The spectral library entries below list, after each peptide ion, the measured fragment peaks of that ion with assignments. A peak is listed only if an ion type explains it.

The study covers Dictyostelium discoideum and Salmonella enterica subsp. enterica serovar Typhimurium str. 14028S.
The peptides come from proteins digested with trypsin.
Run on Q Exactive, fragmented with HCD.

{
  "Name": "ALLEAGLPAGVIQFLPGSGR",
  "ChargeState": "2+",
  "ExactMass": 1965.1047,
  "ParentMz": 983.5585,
  "mass_to_charge": [120.080, 157.133, 175.118, 185.128, 226.119, 232.139, 242.111, 242.149, 243.134, 298.212, 314.170, 325.186, 427.252, 438.267, 473.245, 498.288, 527.316, 537.300, 555.312, 586.329, 649.863, 668.393, 733.393, 861.455, 974.539, 1073.598, 1130.644, 1201.654, 1281.683, 1298.718, 1411.789, 1468.819, 1539.878],
  "relInt": [4, 2, 2, 8, 1, 1, 1, 4, 4, 5, 8, 4, 4, 1, 31, 1, 5, 5, 17, 6, 6, 5, 5, 6, 8, 2, 7, 4, 1, 100, 4, 11, 6],
  "ion": ["F immonium", "a2", "y1", "b2", "int(PAG)", "y2", "int(PGS)", "int(IQ)", "int(LE)", "b3", "int(LEA)", "int(PAGV)", "b4", "int(PAGVI)", "y5", "b5", "a6", "y10^2+", "b6", "y6", "y13^2+", "b7", "y7", "y8", "y9", "y10", "y11", "y12", "y13-17", "y13", "y14", "y15", "y16"]
}
How sure: 99%

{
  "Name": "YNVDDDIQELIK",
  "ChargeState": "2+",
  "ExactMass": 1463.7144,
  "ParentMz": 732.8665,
  "mass_to_charge": [129.102, 130.086, 136.075, 147.112, 250.118, 260.196, 261.086, 278.112, 371.191, 502.322, 630.373, 743.460, 858.482, 973.516, 1088.542, 1187.616],
  "relInt": [17, 15, 100, 27, 10, 9, 20, 78, 8, 17, 10, 11, 9, 18, 39, 19],
  "ion": ["y1-18", "y1-17", "Y immonium", "y1", "a2", "y2", "b2-17", "b2", "int(IQE)", "y4", "y5", "y6", "y7", "y8", "y9", "y10"]
}
How sure: 99%

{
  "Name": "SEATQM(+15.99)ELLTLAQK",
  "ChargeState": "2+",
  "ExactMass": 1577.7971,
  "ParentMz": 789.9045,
  "mass_to_charge": [101.071, 129.102, 130.086, 145.097, 147.112, 173.092, 187.144, 189.086, 200.102, 212.102, 215.138, 217.081, 230.112, 257.160, 258.143, 259.073, 275.170, 277.084, 288.119, 329.181, 346.207, 371.155, 389.165, 414.233, 448.183, 459.291, 499.208, 560.338, 586.819, 595.818, 672.854, 673.421, 786.506, 915.549, 998.578, 1062.586],
  "relInt": [8, 28, 23, 7, 35, 16, 17, 36, 6, 7, 7, 100, 14, 24, 35, 7, 29, 7, 42, 5, 79, 19, 18, 4, 6, 46, 7, 61, 29, 5, 21, 52, 32, 43, 39, 57],
  "ion": ["Q immonium", "y1-18", "y1-17", "int(AT-28)", "y1", "int(AT)", "int(LT-28)", "a2", "int(AQ)", "int(TQ-18)", "int(LT)", "b2", "int(TQ)", "y2-18", "y2-17", "int(M(+15.99)E-18)", "y2", "int(M(+15.99)E)", "b3", "y3-17", "y3", "b4-18", "b4", "int(TLAQ)", "int(ATQM(+15.99))", "y4", "b5-18", "y5", "y10-18^2+", "y10^2+", "y12-18^2+", "y6", "y7", "y8", "y9-64", "y9"]
}
How sure: 99%